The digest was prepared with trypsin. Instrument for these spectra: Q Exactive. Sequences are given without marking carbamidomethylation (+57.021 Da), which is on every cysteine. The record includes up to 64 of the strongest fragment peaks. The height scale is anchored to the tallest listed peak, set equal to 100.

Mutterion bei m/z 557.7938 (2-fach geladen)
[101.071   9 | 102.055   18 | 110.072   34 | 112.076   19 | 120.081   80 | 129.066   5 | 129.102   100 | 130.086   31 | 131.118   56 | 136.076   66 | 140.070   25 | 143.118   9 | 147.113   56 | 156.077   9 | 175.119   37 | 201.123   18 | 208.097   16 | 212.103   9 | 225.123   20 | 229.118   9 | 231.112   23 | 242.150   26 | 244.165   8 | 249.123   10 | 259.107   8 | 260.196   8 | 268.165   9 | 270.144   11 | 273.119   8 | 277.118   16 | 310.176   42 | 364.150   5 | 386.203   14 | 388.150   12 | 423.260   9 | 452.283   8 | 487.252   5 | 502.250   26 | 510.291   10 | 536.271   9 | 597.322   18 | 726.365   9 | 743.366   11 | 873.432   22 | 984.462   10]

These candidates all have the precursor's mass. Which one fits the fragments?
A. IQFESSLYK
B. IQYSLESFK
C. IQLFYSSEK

Answer: A

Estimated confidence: very strong
Fragment ions: 129.102 = y1-H2O, 120.081 = Imm-F, 136.076 = Imm-Y, 147.113 = y1, 310.176 = y2, 130.086 = y1-NH3, 242.150 = b2, 873.432 = y7, 225.123 = b2-NH3, 201.123 = int SL, 597.322 = y5, 102.055 = Imm-E, 277.118 = int FE, 984.462 = y8-NH3, 249.123 = int FE-CO, 510.291 = y4, 726.365 = y6, 423.260 = y3, 101.071 = Imm-Q, 259.107 = int FE-H2O, 364.150 = int FES